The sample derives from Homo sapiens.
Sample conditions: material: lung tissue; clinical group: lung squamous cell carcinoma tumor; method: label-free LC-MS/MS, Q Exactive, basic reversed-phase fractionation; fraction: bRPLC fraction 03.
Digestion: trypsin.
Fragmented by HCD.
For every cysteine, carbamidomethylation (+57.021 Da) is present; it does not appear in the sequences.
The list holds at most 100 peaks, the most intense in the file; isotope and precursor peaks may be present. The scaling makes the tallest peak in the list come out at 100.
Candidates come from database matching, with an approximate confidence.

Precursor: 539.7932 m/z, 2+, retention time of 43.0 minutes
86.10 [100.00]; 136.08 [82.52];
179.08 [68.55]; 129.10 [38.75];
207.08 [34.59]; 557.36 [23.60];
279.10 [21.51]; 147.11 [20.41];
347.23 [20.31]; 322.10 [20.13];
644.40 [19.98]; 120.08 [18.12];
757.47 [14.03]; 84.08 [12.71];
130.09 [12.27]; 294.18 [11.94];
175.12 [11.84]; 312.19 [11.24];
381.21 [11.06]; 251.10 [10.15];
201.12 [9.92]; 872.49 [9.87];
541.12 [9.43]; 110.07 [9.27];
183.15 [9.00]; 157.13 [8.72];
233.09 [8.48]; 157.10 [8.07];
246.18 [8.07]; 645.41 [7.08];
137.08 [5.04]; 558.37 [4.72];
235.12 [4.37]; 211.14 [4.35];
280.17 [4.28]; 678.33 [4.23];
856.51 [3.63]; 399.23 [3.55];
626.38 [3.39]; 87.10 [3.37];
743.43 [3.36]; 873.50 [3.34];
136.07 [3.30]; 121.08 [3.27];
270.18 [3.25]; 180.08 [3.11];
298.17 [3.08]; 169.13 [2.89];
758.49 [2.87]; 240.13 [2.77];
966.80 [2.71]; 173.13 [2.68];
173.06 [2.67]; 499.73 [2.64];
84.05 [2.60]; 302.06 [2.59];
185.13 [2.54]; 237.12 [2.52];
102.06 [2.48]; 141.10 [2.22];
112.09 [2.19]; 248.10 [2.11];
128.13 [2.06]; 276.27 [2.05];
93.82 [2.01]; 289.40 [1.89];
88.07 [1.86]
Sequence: [Carbamyl]-YDLSPITVK (99%)
Calculated monoisotopic mass: 1077.5706 Da
Cleavages seen: 7 of 8
Species: Homo sapiens
Stretches of unproven order: P5-I6
Interpreted peaks: immonium K-NH3 = 84.08, immonium L/I = 86.10, immonium L/I iso1 = 87.10, y1-H2O = 129.10, y1-NH3 = 130.09, immonium Y = 136.08, immonium Y iso1 = 137.08, y1 = 147.11, internal-LS-CO = 173.13, a1 = 179.08, a1 iso1 = 180.08, internal-PI-CO = 183.15, internal-LS = 201.12, b1 = 207.08, internal-PI = 211.14, y2 = 246.18, y5-H2O²⁺ = 270.18, internal-PIT-H2O = 294.18, internal-PIT = 312.19, b2 = 322.10, y3 = 347.23, internal-SPIT = 399.23, y5 = 557.36, y5 iso1 = 558.37, y6-H2O = 626.38, y6 = 644.40, y6 iso1 = 645.41, y7 = 757.47, y8 = 872.49, y8 iso1 = 873.50